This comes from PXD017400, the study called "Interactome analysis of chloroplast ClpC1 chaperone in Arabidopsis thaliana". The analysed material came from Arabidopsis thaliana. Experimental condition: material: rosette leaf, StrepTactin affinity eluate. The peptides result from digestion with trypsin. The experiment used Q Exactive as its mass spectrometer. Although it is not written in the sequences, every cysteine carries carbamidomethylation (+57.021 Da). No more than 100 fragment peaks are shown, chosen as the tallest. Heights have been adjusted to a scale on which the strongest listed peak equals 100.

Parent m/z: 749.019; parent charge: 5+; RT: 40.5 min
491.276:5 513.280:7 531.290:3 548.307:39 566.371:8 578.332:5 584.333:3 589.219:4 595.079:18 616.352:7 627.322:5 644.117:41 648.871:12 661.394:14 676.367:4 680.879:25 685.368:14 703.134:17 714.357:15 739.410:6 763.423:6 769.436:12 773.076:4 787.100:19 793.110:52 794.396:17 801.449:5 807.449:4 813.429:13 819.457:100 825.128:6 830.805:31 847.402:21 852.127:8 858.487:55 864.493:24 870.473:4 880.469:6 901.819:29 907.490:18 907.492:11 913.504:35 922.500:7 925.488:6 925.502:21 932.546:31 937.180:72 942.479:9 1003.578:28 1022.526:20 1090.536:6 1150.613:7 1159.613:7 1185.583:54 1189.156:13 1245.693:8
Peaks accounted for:
* 491.276 = y5
* 548.307 = y6
* 661.394 = y7
* 819.457 = y9
* 932.546 = y10
* 1003.578 = y11
* 1150.613 = y12
* 769.436 = b22^3
* 1189.156 = b23^2
* 793.110 = b23^3
* 1245.693 = b24^2
* 830.805 = b24^3
* 864.493 = b25^3
* 913.504 = b26^3
* 937.180 = b27^3
* 801.449 = y9-H2O
Best hit: KKPHVNIGTIGHVDHGKTTLTAALTM[+15.9949]ALASIGSSVAK - strong, 90%
Mods: oxidation on M26
Matched intensity: 47%
Bond coverage: 10 of 36
Observed mass: 3740.059 Da
Order not shown by the fragments: K1-A22, A29-S30, S33-K37